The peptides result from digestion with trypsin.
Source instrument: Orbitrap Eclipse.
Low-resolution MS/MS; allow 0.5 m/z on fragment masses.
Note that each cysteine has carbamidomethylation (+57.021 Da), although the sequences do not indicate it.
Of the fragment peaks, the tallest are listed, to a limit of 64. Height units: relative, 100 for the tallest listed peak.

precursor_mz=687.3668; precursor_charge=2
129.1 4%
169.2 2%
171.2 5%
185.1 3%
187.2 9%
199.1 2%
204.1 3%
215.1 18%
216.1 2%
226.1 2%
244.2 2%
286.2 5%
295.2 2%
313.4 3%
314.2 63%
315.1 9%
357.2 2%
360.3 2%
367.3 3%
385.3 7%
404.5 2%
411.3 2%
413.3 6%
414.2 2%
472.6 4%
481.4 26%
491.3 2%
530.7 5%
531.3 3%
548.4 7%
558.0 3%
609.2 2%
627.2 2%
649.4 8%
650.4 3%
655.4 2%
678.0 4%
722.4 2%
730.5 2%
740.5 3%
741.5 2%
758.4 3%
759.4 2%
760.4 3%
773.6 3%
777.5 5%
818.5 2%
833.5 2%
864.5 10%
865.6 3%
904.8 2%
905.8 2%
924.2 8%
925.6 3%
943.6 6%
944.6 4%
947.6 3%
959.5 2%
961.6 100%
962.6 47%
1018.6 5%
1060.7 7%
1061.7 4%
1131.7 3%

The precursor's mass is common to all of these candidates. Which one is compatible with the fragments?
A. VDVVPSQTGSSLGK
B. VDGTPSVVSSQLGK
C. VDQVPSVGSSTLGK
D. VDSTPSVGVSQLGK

The peptide is VDVVPSQTGSSLGK (A). Looking at matched b and y ions, we get 14 for A, 3 for B, 3 for C and 2 for D.

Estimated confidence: 99%
Interpreted peaks: 129.1: y1-18; 187.2: a2 or y2-17; 204.1: y2; 215.1: b2; 286.2: a3; 314.2: b3; 385.3: a4; 404.5: y4; 413.3: b4; 481.4: y10^2; 491.3: y5; 548.4: y6; 649.4: y7; 650.4: y7 isotope; 760.4: y8-17; 777.5: y8; 864.5: y9; 943.6: y10-18; 961.6: y10; 962.6: y10 isotope; 1060.7: y11; 1061.7: y11 isotope